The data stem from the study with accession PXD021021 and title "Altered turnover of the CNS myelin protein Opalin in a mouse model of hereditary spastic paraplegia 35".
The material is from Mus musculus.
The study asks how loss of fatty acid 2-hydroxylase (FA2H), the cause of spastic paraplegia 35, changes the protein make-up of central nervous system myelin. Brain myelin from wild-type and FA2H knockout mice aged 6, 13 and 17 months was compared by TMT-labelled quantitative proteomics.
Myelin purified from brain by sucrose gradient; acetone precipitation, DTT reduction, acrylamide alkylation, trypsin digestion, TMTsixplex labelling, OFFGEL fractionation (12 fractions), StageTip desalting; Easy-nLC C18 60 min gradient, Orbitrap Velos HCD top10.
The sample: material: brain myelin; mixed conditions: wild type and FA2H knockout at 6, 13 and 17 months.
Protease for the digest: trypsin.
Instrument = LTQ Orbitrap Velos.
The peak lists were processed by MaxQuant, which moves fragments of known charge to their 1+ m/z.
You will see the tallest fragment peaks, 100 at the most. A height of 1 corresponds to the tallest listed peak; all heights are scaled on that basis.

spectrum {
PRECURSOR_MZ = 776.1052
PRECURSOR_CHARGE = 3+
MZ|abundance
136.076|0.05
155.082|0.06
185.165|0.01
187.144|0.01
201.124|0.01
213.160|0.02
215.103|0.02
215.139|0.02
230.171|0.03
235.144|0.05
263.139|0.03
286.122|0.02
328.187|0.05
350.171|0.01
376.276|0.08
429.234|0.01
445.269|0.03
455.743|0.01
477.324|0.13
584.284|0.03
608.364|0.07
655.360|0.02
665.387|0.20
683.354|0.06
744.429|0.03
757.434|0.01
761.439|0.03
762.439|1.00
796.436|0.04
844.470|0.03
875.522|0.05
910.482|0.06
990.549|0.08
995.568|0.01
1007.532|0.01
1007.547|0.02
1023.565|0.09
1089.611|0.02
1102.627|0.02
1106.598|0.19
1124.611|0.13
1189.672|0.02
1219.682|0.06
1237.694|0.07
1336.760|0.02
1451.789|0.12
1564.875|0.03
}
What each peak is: immonium Y = 136.076; internal PG = 155.082; internal VL-CO = 185.165; internal LT-CO = 187.144; internal VL = 213.160; internal VD = 215.103; internal LT = 215.139; intact tag = 230.171; a2 = 235.144; b2 = 263.139; internal PGM = 286.122; internal LVD = 328.187; b3 = 350.171; y1 = 376.276; internal TLVD = 429.234; b8^2+ = 455.743; y2 = 477.324; b5 = 584.284; y3 = 608.364; a6 = 655.360; y4 = 665.387; b6 = 683.354; y5-H2O = 744.429; y12-NH3^2+ = 757.434; y5 = 762.439; b7 = 796.436; y6 = 875.522; b8 = 910.482; y7 = 990.549; a9 = 995.568; b9 = 1023.565; y8 = 1089.611; b10-H2O = 1106.598; b10 = 1124.611; b11-H2O = 1219.682; b11 = 1237.694; b12 = 1336.760; b13 = 1451.789; b14 = 1564.875
Likeliest peptide: VYSPHVLNLTLVDLPGMTK[+229.1629]
Posterior probability: 99%
Chemical formula: C104[13C]4H177N24[15N]O29S
Calculated mass: 2325.2969 Da
Precursor mass error: -1.4 ppm
Share of listed intensity explained: 95%
Backbone bonds with an ion: 16 of 18
Species: Mus musculus
Order not fixed by the main ion series: V1-Y2, P4-H5